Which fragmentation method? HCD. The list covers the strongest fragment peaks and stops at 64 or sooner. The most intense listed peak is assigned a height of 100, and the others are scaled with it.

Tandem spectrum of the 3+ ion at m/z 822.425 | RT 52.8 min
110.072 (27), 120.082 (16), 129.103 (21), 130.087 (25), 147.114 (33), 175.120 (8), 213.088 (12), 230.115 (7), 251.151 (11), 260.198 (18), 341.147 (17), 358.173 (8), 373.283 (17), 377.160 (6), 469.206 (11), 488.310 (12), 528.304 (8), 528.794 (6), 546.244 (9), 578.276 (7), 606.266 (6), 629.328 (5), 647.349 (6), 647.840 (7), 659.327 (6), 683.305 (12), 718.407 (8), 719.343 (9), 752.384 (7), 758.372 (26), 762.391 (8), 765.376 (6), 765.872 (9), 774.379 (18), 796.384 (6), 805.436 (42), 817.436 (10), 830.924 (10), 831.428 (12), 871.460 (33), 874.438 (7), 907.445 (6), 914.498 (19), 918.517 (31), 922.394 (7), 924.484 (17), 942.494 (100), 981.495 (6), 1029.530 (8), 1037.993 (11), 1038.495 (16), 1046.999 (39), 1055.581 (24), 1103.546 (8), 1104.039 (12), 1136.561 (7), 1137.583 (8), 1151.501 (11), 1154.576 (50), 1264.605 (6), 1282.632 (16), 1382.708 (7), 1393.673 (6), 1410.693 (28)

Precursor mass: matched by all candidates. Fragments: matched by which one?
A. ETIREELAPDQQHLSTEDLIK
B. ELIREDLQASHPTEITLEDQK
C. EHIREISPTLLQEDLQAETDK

Best fit: A
Match counts for b and y ions: 21 for A, 1 for B and 3 for C.

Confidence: 99%
Marked peaks: y1 147.114, y2 260.198, y3 373.283, y4 488.310, y6 718.407, y7 805.436, y8 918.517, y9 1055.581, y13++ 762.391, b5 629.328, b6 758.372, b7 871.460, b8 942.494, b10 1154.576, b11 1282.632, b12 1410.693, b13++ 774.379, b14++ 830.924, b15++ 874.438, b18++ 1046.999, b19++ 1103.546, y1-H2O 129.103, y1-NH3 130.087, y11-H2O++ 647.349, y11-NH3++ 647.840, b2-H2O 213.088, b8-H2O 924.484, b10-H2O 1136.561, b12-NH3 1393.673, b13-H2O++ 765.376, b13-NH3++ 765.872, b18-H2O++ 1037.993, b18-NH3++ 1038.495, a8 914.498, int HL 251.151, int PDQ 341.147, int PDQQ 469.206, int PDQQH 606.266, H immonium 110.072, b14++ 13C 831.428, b19++ 13C 1104.039